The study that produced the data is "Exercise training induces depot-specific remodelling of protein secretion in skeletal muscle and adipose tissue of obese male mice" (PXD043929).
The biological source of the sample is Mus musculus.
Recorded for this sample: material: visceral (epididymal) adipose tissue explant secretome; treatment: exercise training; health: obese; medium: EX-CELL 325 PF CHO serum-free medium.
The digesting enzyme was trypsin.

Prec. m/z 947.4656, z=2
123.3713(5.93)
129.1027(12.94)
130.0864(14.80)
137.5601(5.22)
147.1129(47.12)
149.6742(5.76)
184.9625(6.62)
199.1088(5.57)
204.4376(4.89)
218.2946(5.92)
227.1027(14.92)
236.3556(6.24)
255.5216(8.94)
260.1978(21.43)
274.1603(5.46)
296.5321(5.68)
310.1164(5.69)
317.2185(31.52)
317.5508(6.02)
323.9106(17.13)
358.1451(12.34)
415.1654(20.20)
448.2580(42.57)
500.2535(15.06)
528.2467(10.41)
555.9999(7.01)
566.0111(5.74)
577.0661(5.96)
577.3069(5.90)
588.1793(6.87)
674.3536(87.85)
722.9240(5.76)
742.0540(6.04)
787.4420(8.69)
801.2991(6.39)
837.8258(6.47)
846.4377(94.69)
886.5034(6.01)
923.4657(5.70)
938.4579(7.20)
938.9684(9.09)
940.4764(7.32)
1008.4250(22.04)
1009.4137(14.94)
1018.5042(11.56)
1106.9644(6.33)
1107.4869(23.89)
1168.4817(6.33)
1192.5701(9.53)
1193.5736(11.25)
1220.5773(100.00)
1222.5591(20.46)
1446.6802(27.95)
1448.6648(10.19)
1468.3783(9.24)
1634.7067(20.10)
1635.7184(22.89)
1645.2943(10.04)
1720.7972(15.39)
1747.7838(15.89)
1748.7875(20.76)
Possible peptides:
  SDYRLEEDVLPEMGIK (99%)
Molecular formula: C82H132N20O29S
Monoisotopic mass: 1892.9190 Da
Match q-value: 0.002
From protein: Serine (or cysteine) peptidase inhibitor, clade A, member 3K (Serpina3k, A0A0R4J0I1)
Residues: 319-334
Measured neutral mass: 1892.917 Da
Specificity: one end was not made by the enzyme
Order taken from the database: S1-D2, Y3-D8
Assignments: b10+ 1220.5773, y14++ 846.4377, y6+ 674.3536, y1+ 147.1129, y4+ 448.2580, y3+ 317.2185, b12+ 1446.6802, b9+ 1107.4869, b8+ 1008.4250, y2+ 260.1978, internal PEMG 415.1654, internal PE 227.1027, y1-NH3+ 130.0864, y1-H2O+ 129.1027, internal PEM 358.1451, internal PEMGI 528.2467, precursor-NH3++ 938.9684, y7+ 787.4420, precursor-H2O++ 938.4579, y8+ 886.5034, y5+ 577.3069, internal PE-CO 199.1088